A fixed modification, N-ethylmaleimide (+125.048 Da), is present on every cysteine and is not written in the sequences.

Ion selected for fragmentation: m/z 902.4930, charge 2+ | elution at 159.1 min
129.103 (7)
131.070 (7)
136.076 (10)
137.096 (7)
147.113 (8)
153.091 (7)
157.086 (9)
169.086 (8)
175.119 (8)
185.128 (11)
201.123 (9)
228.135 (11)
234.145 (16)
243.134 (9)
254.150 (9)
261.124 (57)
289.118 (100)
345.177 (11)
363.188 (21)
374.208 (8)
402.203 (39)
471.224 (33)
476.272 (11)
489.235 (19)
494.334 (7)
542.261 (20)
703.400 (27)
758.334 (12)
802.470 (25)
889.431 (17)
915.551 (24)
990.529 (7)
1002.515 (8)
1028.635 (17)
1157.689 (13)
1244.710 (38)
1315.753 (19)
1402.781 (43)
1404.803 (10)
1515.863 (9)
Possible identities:
1. (+26)-DFLSASELLVNLLESK, probability 85%
2. something unlisted, probability 15%
Modified residues: an acetaldehyde adduct on the N-terminus
Mass error: +2.7 ppm
Matched intensity: 86%
Explained peaks:
129.103	y1-18
147.113	y1
201.123	int(LS)
228.135	int(NL)
234.145	y2
243.134	int(EL)
261.124	a2
289.118	b2
345.177	y3-18
363.188	y3
374.208	a3
402.203	b3
471.224	b4-18
476.272	y4
489.235	b4
542.261	b5-18
703.400	y6
758.334	b7-18
802.470	y7
889.431	b8
915.551	y8
1002.515	b9
1028.635	y9
1157.689	y10
1244.710	y11
1315.753	y12
1402.781	y13
1515.863	y14

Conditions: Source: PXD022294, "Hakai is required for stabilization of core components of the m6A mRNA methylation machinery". This sample is of Drosophila melanogaster origin. Proteins were subjected to digestion with trypsin. The spectra come from Q Exactive Plus, and fragmentation was by HCD.